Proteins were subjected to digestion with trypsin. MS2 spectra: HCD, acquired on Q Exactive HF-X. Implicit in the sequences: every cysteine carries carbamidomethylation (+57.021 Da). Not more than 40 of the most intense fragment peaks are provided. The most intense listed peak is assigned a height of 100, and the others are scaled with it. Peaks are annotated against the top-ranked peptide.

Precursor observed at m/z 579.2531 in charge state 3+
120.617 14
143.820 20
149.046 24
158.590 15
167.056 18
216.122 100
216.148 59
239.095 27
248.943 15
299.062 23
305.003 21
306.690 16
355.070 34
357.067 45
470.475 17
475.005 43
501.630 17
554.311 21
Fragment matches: -
Likeliest peptide: unidentified
Observed mass: 1734.737 Da